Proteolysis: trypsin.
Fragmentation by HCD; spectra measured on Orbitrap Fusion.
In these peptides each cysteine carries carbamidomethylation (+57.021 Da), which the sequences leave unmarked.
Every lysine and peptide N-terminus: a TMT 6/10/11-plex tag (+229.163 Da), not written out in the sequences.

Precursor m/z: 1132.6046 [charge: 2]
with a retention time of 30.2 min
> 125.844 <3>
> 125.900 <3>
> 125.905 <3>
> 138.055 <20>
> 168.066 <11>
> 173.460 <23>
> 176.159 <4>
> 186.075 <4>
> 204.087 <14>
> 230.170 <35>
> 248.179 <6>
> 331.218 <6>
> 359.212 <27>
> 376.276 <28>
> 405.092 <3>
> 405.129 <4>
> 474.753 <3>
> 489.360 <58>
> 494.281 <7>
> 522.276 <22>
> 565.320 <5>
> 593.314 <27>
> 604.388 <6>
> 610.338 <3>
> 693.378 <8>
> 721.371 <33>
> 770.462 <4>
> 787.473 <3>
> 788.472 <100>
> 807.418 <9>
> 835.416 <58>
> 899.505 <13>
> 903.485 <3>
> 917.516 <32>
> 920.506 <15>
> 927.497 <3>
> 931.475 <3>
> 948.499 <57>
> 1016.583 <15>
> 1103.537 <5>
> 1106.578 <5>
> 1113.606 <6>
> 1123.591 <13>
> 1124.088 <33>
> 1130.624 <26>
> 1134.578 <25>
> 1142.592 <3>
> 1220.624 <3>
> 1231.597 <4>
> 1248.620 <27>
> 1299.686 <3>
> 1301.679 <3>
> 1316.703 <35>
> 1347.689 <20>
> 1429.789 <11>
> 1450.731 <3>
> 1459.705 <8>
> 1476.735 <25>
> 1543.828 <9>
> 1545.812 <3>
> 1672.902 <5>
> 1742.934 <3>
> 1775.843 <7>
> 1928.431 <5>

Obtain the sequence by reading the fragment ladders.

Neutral mass 2263.195 Da (precursor m/z 1132.6046, 2+).

y ions read from the C-terminal end; the starting point is water plus a proton (19.018):
y1 376.276: +357.258 = K(+229.16)
y2 489.360: +113.084 = L/I
y3 604.388: +115.028 = D
y5 788.472: +184.084 = a gap that could be P + S
y6 917.516: +129.044 = E
y7 1016.583: +99.067 = V
y8 1130.624: +114.041 = N
y9 1316.703: +186.079 = W
y10 1429.789: +113.086 = L/I
y11 1543.828: +114.039 = N
y13 1742.934: +199.106 = a gap that could be A + Q
Step from the last y ion to MH+: 521.27 = a gap that could be E + Y, after taking off the terminal +229.16

In the b series, reading runs from the N-terminus and begins at a proton (1.007):
b1 359.212: +358.205 = E with the terminal +229.16
b2 522.276: +163.064 = Y
b3 593.314: +71.038 = A
b4 721.371: +128.057 = Q
b5 835.416: +114.045 = N
b6 948.499: +113.083 = L/I
b7 1134.578: +186.079 = W
b8 1248.620: +114.042 = N
b9 1347.689: +99.069 = V
b10 1476.735: +129.046 = E
b ion 1775.843: +299.108 = a gap, not read here
The last b ion falls 470.35 short of MH+ minus water, which corresponds to a gap that could be K(+229.16) + L/I

Reading, N- to C-terminus: EYAQNLWNVE<gap 184.084>DLK (unresolved stretches are given as masses). Leu and Ile weigh the same, so both are written L.

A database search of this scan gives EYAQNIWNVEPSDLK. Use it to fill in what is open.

PS accounts for the 184.084 gap (calc. 184.085).
The whole peptide comes to 2263.189 Da, against 2263.195 measured.

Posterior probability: 99%
Interpreted peaks: 230.170 = whole tag, 331.218 = a1, 359.212 = b1, 376.276 = y1, 489.360 = y2, 494.281 = a2, 522.276 = b2, 565.320 = a3, 593.314 = b3, 604.388 = y3, 693.378 = a4, 721.371 = b4, 770.462 = y5-18, 788.472 = y5, 807.418 = a5, 835.416 = b5, 899.505 = y6-18, 917.516 = y6, 920.506 = a6, 931.475 = b6-17, 948.499 = b6, 1016.583 = y7, 1106.578 = a7, 1113.606 = y8-17, 1123.591 = parent-18^2+, 1124.088 = parent-17^2+, 1130.624 = y8, 1134.578 = b7, 1220.624 = a8, 1231.597 = b8-17, 1248.620 = b8, 1299.686 = y9-17, 1316.703 = y9, 1347.689 = b9, 1429.789 = y10, 1459.705 = b10-17, 1476.735 = b10, 1543.828 = y11, 1742.934 = y13, 1775.843 = b13